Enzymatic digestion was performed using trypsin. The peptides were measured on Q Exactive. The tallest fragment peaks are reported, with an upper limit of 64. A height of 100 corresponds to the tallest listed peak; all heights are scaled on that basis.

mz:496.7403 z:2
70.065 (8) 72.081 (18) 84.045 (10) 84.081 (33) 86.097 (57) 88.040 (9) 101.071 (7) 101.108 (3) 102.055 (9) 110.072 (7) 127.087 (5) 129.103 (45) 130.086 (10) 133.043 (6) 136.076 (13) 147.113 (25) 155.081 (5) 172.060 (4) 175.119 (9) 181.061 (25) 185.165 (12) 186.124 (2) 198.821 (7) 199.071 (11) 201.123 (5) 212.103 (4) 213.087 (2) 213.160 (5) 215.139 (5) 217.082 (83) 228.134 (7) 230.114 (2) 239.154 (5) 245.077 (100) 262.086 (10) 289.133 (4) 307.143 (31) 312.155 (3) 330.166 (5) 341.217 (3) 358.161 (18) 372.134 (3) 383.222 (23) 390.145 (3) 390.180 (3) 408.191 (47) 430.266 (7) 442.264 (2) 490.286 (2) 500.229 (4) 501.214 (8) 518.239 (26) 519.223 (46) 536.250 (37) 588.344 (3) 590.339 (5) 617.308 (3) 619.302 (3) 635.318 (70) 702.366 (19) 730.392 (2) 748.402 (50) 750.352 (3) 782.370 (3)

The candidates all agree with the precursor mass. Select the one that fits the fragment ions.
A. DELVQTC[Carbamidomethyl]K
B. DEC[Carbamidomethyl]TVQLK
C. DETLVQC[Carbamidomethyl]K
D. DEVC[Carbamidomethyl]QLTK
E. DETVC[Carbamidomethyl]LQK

Answer: A (DELVQTC[Carbamidomethyl]K). For the b and y ions, the match counts are 8 for A, 3 for B, 4 for C, 3 for D and 3 for E.

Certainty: almost certain
Peaks accounted for: 245.077 is b2; 217.082 is a2; 635.318 is y5; 86.097 is imm(L/I); 748.402 is y6; 408.191 is y3; 519.223 is y4-NH3; 129.103 is y1-H2O; 536.250 is y4; 84.081 is imm(K-NH3); 307.143 is y2; 518.239 is y4-H2O; 147.113 is y1; 72.081 is imm(V); 358.161 is b3; 185.165 is int. LV-CO; 262.086 is int. TC[Carbamidomethyl]; 84.045 is imm(E-H2O); 130.086 is y1-NH3; 88.040 is a1; 102.055 is imm(E); 228.134 is int. VQ; 101.071 is imm(Q); 133.043 is imm(C(cam)); 213.160 is int. LV; 330.166 is a3; 212.103 is int. QT-H2O; 289.133 is y2-H2O; 341.217 is int. LVQ; 101.108 is imm(K); 390.180 is y3-H2O; 372.134 is int. QTC[Carbamidomethyl]-H2O; 617.308 is y5-H2O; 390.145 is int. QTC[Carbamidomethyl]; 730.392 is y6-H2O; 230.114 is int. QT; 442.264 is int. LVQT